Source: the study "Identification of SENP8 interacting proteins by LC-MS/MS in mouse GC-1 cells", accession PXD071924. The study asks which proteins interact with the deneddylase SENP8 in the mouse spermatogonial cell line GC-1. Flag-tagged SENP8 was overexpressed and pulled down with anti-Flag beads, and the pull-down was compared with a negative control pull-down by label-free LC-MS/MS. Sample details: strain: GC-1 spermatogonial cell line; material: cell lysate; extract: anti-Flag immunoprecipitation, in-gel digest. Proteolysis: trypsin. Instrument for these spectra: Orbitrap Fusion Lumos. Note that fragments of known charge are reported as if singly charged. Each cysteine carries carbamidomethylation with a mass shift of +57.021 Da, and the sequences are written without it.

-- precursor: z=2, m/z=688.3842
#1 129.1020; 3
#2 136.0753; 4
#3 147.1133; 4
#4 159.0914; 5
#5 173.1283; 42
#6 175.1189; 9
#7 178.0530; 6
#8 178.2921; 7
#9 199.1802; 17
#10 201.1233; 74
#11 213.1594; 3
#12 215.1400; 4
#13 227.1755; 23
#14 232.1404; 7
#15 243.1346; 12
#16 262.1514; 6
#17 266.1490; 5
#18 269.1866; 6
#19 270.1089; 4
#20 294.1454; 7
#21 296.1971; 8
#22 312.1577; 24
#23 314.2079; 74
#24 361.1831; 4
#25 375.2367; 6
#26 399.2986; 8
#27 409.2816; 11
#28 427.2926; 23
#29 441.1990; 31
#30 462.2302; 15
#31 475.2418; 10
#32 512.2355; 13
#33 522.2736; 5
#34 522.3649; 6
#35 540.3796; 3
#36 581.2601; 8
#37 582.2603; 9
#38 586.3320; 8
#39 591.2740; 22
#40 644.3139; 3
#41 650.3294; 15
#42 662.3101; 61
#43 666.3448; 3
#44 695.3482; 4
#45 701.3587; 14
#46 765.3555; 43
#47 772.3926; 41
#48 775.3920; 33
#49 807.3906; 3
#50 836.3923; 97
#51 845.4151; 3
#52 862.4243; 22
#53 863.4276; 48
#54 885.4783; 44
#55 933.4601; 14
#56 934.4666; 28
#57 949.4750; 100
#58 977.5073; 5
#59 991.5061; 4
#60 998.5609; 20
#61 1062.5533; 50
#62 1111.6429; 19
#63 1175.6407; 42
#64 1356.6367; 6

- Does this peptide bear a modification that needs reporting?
  Yes, this peptide has oxidation on M9.

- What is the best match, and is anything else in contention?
  TVLLLADQM[+15.9949]ISR [firm]

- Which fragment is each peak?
  173.1283: a2
175.1189: y1
199.1802: int(LL-CO)
201.1233: b2
213.1594: int(VL)
227.1755: int(LL)
262.1514: y2
296.1971: b3-H2O
314.2079: b3
375.2367: y3
399.2986: a4
409.2816: b4-H2O
427.2926: b4
475.2418: y8(2+)
522.2736: y4
522.3649: b5-H2O
540.3796: b5
586.3320: y5-CH4SO
650.3294: y5
701.3587: y6-CH4SO
765.3555: y6
772.3926: y7-CH4SO
836.3923: y7
885.4783: y8-CH4SO
949.4750: y8
998.5609: y9-CH4SO
1062.5533: y9
1111.6429: y10-CH4SO
1175.6407: y10

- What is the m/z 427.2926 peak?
  That's b4 at m/z 427.2926, in other words the first 4 residues (TVLL), charge 1+.

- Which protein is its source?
  Casein kinase I isoform delta (Csnk1d, Q9DC28), residues 104 to 115; it is shared, with other genes numbering 1.

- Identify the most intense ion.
  The peak at m/z 949.4750 is assigned to y8, which represents the last 8 residues (LADQMISR), charge 1+.

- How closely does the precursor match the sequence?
  -0.2 ppm, based on a calculated m/z of 688.3843.